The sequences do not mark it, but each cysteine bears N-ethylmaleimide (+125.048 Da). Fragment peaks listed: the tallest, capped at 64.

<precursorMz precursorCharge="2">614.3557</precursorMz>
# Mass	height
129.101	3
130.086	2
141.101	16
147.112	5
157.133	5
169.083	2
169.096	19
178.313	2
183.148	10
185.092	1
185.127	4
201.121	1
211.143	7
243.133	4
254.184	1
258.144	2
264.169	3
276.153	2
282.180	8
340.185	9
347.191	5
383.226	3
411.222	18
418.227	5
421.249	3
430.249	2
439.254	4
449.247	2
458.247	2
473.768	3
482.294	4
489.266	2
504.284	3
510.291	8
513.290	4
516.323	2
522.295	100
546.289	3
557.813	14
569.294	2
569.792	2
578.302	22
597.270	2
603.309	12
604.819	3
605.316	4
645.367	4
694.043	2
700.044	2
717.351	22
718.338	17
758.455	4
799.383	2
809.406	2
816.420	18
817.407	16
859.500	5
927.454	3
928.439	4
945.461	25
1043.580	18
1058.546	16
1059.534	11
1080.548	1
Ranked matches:
* IAPSTLENVRK	very high, 99%
PTMs: none
Error: -1.2 ppm
Share of listed intensity explained: 38%
Cleavages seen: 8 of 10
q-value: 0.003
Source protein: serine C-palmitoyltransferase (FGENESH: predicted gene_12.208, A0A0K3CNB9)
Position in protein: 467-477
Residues whose order the peaks leave open: N8-R10
Assignments: {"y1-H2O": 129.101, "y1-NH3": 130.086, "y1": 147.112, "a2": 157.133, "b2": 185.127, "a3": 254.184, "b3-H2O": 264.169, "b3": 282.180, "y7-H2O^2": 421.249, "y7^2": 430.249, "y8^2": 473.768, "y9-H2O^2": 513.290, "y4": 516.323, "y9^2": 522.295, "y10^2": 557.813, "y5": 645.367, "y6": 758.455, "b8-NH3": 809.406, "y7": 859.500, "y9": 1043.580}
Apparently also in the isolation window: APIEVNGGAAAEK [z=2] - b2 169.096, y2 276.153, y3 347.191, b4 411.222, y4 418.227, y5 489.266, b5 510.291, y6 546.289, y7 603.309, y8 717.351, y9 816.420, y10 945.461, y11 1058.546

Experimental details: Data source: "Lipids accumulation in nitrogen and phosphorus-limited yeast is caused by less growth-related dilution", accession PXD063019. The study covers Yarrowia lipolytica and Rhodotorula toruloides. Sample conditions: strain: IFO0880; material: cells; method: label-free data-dependent acquisition, Orbitrap Fusion Lumos. Proteins were cut into peptides with trypsin. The spectra were recorded with HCD fragmentation.